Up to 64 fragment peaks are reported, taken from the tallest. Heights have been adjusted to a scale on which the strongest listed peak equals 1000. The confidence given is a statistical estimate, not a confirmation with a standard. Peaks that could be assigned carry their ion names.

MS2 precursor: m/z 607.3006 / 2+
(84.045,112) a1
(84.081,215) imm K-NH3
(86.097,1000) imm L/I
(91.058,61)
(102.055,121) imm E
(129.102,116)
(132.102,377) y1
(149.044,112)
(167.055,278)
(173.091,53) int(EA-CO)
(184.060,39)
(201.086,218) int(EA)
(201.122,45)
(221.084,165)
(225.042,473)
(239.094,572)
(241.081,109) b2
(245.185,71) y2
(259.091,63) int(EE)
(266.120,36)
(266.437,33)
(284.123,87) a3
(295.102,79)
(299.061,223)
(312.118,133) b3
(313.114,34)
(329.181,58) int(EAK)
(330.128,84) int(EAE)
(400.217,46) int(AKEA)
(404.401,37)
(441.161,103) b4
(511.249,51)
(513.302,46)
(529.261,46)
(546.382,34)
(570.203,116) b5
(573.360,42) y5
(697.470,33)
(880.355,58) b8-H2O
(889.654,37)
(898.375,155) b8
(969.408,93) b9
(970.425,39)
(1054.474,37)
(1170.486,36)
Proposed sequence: [-17.0265]-QEAEEAKEALL
Probability correct: 0.99
Lower-ranked matches: none
Chemical formula: C52H84N12O21
Calculated mass: 1212.5874 Da
Error: -0.6 ppm
Explained intensity: 55%
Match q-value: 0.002
Protein match: Moesin (MSN, P26038)
Taxon: Homo sapiens
Order taken from the database: Q1-E2, K7-E8

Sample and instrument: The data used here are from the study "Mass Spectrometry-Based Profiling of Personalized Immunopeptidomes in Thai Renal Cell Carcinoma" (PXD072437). Sample from Homo sapiens. Proteolytic digestion was not part of the sample preparation. The instrument in this experiment was Q Exactive HF.